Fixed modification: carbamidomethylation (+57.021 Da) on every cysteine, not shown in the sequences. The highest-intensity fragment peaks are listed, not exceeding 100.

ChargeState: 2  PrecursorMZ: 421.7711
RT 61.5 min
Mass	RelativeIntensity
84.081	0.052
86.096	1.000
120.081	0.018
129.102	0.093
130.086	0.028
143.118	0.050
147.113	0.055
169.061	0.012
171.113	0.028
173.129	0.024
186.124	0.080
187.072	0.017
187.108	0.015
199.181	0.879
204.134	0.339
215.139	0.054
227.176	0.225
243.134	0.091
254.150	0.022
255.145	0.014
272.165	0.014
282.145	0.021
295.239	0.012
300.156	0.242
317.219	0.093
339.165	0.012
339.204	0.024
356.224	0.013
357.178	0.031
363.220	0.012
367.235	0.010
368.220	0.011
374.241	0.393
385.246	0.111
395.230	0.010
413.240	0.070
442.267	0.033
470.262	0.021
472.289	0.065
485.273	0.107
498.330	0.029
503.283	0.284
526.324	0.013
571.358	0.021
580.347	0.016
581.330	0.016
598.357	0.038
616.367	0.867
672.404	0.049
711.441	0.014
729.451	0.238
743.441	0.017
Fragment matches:
* 84.081 = immonium K-NH3
* 86.096 = immonium L/I
* 129.102 = y1-H2O
* 130.086 = y1-NH3
* 143.118 = int(GL-CO)
* 147.113 = y1
* 169.061 = int(EG-H2O)
* 171.113 = int(GL)
* 186.124 = y2-H2O
* 187.072 = int(EG)
* 187.108 = y2-NH3
* 199.181 = a2
* 204.134 = y2
* 215.139 = int(LE-CO)
* 227.176 = b2
* 243.134 = int(LE)
* 282.145 = int(LEG-H2O)
* 300.156 = int(LEG)
* 317.219 = y3
* 356.224 = y7-H2O²⁺
* 357.178 = int(EGLG)
* 374.241 = y4
* 413.240 = int(LLEG)
* 485.273 = y5-H2O
* 498.330 = a5
* 503.283 = y5
* 526.324 = b5
* 598.357 = y6-H2O
* 616.367 = y6
* 711.441 = y7-H2O
* 729.451 = y7
Suggested sequence: LLLEGLGK
Match confidence: confident
Modified residues: none
Chemical formula: C39H71N9O11
Calculated mass: 841.5273 Da
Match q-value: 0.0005

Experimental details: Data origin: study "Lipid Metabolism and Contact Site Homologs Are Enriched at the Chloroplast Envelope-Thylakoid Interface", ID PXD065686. The sample comes from Lathyrus oleraceus. Sample conditions: material: chloroplast membrane fraction; extract: sucrose gradient membrane fraction, in-gel tryptic digest. Proteins were subjected to digestion with trypsin. Measurements were performed with Orbitrap Eclipse as the instrument.